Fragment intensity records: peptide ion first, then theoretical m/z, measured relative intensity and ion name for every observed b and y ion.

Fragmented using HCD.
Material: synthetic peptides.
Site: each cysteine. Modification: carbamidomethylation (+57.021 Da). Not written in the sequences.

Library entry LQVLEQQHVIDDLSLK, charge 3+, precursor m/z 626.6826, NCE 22
(242.150, 33.0%) b2,
(341.218, 8.0%) b3,
(454.302, 1.0%) b4,
(460.313, 1.0%) y4,
(538.298, 1.0%) b9(2+),
(575.340, 1.0%) y5,
(648.351, 3.0%) y11(2+),
(712.873, 10.0%) y12(2+),
(769.415, 35.0%) y13(2+),
(803.451, 2.0%) y7,
(818.949, 100.0%) y14(2+),
(882.978, 4.0%) y15(2+)

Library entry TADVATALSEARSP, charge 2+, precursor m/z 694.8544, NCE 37
(116.071, 6.0%) y1,
(173.092, 37.0%) b2,
(203.103, 7.0%) y2,
(288.119, 100.0%) b3,
(387.187, 10.0%) b4,
(430.241, 29.0%) y4,
(458.225, 6.0%) b5,
(559.283, 10.0%) y5,
(644.331, 2.0%) y13(2+),
(646.315, 34.0%) y6,
(759.400, 32.0%) y7,
(830.437, 26.0%) y8,
(931.484, 41.0%) y9,
(1002.521, 41.0%) y10,
(1101.590, 7.0%) y11,
(1186.606, 1.0%) b12,
(1216.617, 7.0%) y12

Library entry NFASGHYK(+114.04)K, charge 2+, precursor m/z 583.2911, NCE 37
(147.113, 40.0%) y1,
(262.119, 86.0%) b2,
(333.156, 36.0%) b3,
(389.251, 50.0%) y2,
(417.217, 22.0%) y6(2+),
(526.270, 33.0%) y8(2+),
(552.314, 50.0%) y3,
(689.373, 34.0%) y4,
(746.394, 34.0%) y5,
(833.426, 100.0%) y6,
(904.464, 86.0%) y7

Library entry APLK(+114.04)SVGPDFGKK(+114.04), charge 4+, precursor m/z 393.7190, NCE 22
(169.097, 14.0%) b2,
(261.156, 6.0%) y1,
(262.663, 12.0%) b4(2+),
(269.145, 5.0%) y6(3+),
(282.181, 7.0%) b3,
(288.152, 6.0%) y7(3+),
(297.174, 9.0%) y4(2+),
(354.687, 2.0%) y5(2+),
(355.713, 8.0%) b6(2+),
(384.224, 4.0%) b7(2+),
(389.251, 11.0%) y2,
(403.214, 100.0%) y6(2+),
(431.725, 68.0%) y7(2+),
(446.272, 24.0%) y3,
(468.593, 6.0%) y11(3+),
(481.259, 7.0%) y8(2+),
(490.264, 8.0%) b9(2+),
(500.944, 5.0%) y12(3+),
(524.319, 10.0%) b4,
(524.775, 5.0%) y9(2+),
(593.341, 27.0%) y4,
(611.351, 11.0%) b5,
(708.367, 25.0%) y5,
(710.420, 8.0%) b6,
(767.441, 7.0%) b7,
(805.420, 8.0%) y6,
(862.442, 9.0%) y7

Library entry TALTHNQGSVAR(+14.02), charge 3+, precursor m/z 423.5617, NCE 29
(173.092, 42.0%) b2,
(189.135, 18.0%) y1,
(260.172, 10.0%) y2,
(359.240, 10.0%) y3,
(441.731, 100.0%) y8(2+),
(446.272, 11.0%) y4,
(492.254, 52.0%) y9(2+),
(503.294, 42.0%) y5,
(548.797, 66.0%) y10(2+),
(584.315, 48.0%) y11(2+),
(631.352, 27.0%) y6,
(745.395, 71.0%) y7,
(882.454, 13.0%) y8,
(983.502, 3.0%) y9

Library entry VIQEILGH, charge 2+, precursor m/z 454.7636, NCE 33
(156.077, 100.0%) y1,
(213.098, 44.0%) y2,
(213.160, 10.0%) b2,
(326.182, 31.0%) y3,
(348.687, 1.0%) y6(2+),
(439.266, 15.0%) y4,
(470.261, 2.0%) b4,
(568.309, 12.0%) y5,
(696.367, 14.0%) y6,
(809.452, 3.0%) y7

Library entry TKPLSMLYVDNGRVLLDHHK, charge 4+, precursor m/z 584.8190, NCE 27
(147.113, 7.7%) y1,
(230.150, 21.2%) b2,
(284.172, 5.8%) y2,
(386.225, 7.7%) b7(2+),
(421.231, 15.4%) y3,
(468.257, 9.6%) y12(3+),
(509.301, 3.8%) y8(2+),
(522.611, 13.5%) y13(3+),
(527.319, 7.7%) b5,
(536.258, 3.8%) y4,
(560.306, 11.5%) y14(3+),
(594.833, 21.2%) y10(2+),
(649.342, 5.8%) y5,
(652.347, 67.3%) y11(2+),
(658.359, 38.5%) b6,
(701.881, 86.5%) y12(2+),
(703.042, 55.8%) y18(3+),
(738.387, 1.9%) b13(2+),
(771.443, 30.8%) b7,
(783.413, 100.0%) y13(2+),
(839.955, 21.2%) y14(2+),
(844.464, 3.8%) b15(2+),
(905.475, 3.8%) y15(2+),
(934.507, 13.5%) b8,
(948.991, 21.2%) y16(2+)

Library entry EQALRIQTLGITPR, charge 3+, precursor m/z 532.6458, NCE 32
(175.119, 3.0%) y1,
(258.108, 5.0%) b2,
(272.172, 8.0%) y2,
(373.219, 15.0%) y3,
(486.303, 11.0%) y4,
(543.325, 100.0%) y5,
(577.854, 18.0%) y10(2+),
(634.396, 25.0%) y11(2+),
(656.409, 22.0%) y6,
(669.914, 89.0%) y12(2+),
(733.944, 5.0%) y13(2+),
(757.457, 20.0%) y7,
(839.473, 1.0%) b7,
(885.515, 4.0%) y8,
(940.521, 4.0%) b8,
(998.599, 3.0%) y9

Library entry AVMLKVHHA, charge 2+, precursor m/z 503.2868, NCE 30
(171.113, 54.0%) b2,
(227.114, 60.0%) y2,
(296.172, 9.0%) y5(2+),
(302.153, 41.0%) b3,
(352.714, 15.0%) y6(2+),
(364.173, 31.0%) y3,
(418.234, 100.0%) y7(2+),
(458.763, 15.0%) b8(2+),
(463.241, 24.0%) y4,
(467.768, 43.0%) y8(2+),
(591.336, 51.0%) y5,
(642.401, 13.0%) b6,
(704.420, 59.0%) y6,
(779.460, 24.0%) b7,
(835.461, 74.0%) y7